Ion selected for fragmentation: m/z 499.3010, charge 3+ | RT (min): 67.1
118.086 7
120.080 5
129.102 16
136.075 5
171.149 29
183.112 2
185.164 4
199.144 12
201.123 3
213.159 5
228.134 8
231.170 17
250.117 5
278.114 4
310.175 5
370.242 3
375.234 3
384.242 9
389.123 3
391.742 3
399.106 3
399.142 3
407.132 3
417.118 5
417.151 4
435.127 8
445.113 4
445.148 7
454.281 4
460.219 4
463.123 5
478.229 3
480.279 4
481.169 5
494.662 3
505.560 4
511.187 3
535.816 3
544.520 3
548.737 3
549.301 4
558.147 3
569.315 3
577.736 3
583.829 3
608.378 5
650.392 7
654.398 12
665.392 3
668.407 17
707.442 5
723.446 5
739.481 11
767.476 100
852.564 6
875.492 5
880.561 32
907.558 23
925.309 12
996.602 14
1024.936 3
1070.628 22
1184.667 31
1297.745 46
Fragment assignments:
310.175 y2
480.279 y4
608.378 y5
707.442 y6
907.558 y8
454.281 y8^2
1070.628 y9
535.816 y9^2
1184.667 y10
1297.745 y11
199.144 b2
583.829 y10-H2O^2
171.149 a2
478.229 internal-INYS
136.075 imm(Y)
Interpretation: VVINYSIVKGLKY
Posterior probability: 0.99
Elemental formula: C72H118N16O18 | Calculated monoisotopic mass: 1494.8810 Da | Bonds covered: 8 of 12 | From protein: Ena/VASP-like protein (EVL, Q9UI08) | Residues: 59-71 | Protein's organism: Homo sapiens | Order not fixed by the main ion series: S6-I7, G10-L11, K12-Y13

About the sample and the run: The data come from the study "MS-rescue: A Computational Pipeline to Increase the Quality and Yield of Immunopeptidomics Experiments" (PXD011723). The analysed material came from Homo sapiens. Recorded for this sample: strain: Jurkat; material: cells; health: T-cell acute lymphoblastic leukemia; treatment: lysis with sodium deoxycholate; dose: 0.25% (w/v); extract: HLA class I immunoprecipitation (W6/32); fraction: pooled odd fractions. Digestion enzyme: none used. MS instrument: Orbitrap Fusion Lumos.